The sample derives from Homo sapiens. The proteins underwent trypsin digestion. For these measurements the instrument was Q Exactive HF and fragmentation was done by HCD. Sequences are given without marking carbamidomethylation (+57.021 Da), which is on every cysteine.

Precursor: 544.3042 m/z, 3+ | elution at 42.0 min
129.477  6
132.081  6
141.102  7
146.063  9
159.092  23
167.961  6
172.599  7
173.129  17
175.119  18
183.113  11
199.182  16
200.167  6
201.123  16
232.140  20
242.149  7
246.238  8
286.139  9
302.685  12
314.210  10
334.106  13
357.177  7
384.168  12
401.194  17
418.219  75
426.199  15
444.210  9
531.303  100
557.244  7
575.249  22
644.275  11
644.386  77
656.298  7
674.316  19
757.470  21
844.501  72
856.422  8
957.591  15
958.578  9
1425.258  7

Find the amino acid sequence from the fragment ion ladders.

The precursor ion at m/z 544.3042 carries charge 3+, so its neutral mass is 1629.891 Da.

y-ion ladder, read starting at the C-terminus, from H2O plus a proton (19.018):
y1 175.119: +156.101 = R
y2 232.140: +57.021 = G
y3 418.219: +186.079 = W
y4 531.303: +113.084 = L/I
y5 644.386: +113.083 = L/I
y6 757.470: +113.084 = L/I
y7 844.501: +87.031 = S
y8 957.591: +113.090 = L/I
Difference between MH+ and the last y ion: 673.31 = an unassigned stretch

Beginning at a proton (1.007), read the b ions from the N-terminus:
b(n) 334.106: +333.099 = tentatively M(+15.99) + W, order unknown
b(n) 575.249: +241.143 = tentatively L/I + Q, order unknown
b(n) 674.316: +99.067 = V

These singly charged ions give only part of the sequence: [333.099 Da][241.143 Da]VLSLLLWGR. L = Leu or Ile.

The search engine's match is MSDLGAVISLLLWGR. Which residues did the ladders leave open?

Gap 333.099 -> MSD (333.099)
Gap 241.143 -> LGA (241.143)
Total: 1629.891 Da calculated, 1629.891 Da from the precursor.

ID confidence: 99%
Annotated peaks: y4 531.303, y5 644.386, y3 418.219, y7 844.501, imm W 159.092, b6 575.249, y6 757.470, y2 232.140, b7 674.316, y1 175.119, y3-NH3 401.194, internal-IS-CO 173.129, internal-IS 201.123, y8 957.591, b3 334.106, internal-IS-H2O 183.113, internal-DLG 286.139, b9-H2O 856.422, b6-H2O 557.244, internal-LGA 242.149, internal-DLGA 357.177